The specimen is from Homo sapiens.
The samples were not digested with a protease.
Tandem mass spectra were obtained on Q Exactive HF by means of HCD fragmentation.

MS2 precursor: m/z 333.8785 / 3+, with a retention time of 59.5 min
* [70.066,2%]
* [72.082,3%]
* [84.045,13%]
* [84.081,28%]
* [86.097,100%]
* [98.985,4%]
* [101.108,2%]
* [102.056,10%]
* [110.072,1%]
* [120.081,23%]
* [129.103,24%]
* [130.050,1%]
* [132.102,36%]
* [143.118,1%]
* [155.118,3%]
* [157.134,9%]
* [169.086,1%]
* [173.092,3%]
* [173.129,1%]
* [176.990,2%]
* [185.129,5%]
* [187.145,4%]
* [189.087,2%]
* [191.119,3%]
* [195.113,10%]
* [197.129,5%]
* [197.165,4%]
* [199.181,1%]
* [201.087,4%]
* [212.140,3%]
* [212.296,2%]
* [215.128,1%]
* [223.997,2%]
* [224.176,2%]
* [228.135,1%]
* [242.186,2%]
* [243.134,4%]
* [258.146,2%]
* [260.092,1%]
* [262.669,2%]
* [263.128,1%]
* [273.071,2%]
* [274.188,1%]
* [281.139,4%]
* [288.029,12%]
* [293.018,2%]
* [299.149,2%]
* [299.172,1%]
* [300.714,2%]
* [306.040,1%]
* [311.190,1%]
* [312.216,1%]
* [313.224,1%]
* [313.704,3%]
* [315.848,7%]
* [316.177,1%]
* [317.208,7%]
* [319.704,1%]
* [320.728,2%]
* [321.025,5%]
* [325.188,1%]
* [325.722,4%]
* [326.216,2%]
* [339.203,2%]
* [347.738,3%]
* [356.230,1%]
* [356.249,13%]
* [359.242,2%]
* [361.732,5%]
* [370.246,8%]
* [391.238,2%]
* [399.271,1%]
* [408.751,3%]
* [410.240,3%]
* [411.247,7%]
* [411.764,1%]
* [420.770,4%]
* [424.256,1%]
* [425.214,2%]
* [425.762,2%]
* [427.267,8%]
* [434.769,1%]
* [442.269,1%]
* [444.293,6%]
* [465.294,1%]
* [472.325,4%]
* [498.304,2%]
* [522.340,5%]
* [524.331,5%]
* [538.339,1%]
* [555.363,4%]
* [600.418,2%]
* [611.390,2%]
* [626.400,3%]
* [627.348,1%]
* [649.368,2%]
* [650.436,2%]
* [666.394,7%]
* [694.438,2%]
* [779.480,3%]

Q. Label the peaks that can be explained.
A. 132.102 = y1, 242.186 = b2, 356.230 = b3, 427.267 = b4, 555.363 = b5, 370.246 = b7²⁺, 434.769 = b8²⁺, 243.134 = y2-H2O, 224.176 = b2-H2O, 339.203 = b3-NH3, 410.240 = b4-NH3, 538.339 = b5-NH3, 650.436 = b6-H2O, 325.722 = b6-H2O²⁺, 326.216 = b6-NH3²⁺, 361.732 = b7-NH3²⁺, 425.762 = b8-H2O²⁺, 101.108 = a1, 399.271 = a4, 299.172 = internal LNA, 313.224 = internal AKL, 442.269 = internal KLAE, 84.045 = imm(E-H2O), 84.081 = imm(K-NH3), 86.097 = imm(L/I), 102.056 = imm(E)

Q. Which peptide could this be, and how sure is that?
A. KLNAKLAEL, 99%

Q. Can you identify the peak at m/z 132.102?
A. The peak at m/z 132.102 is y1: the last residue (L), charge 1+.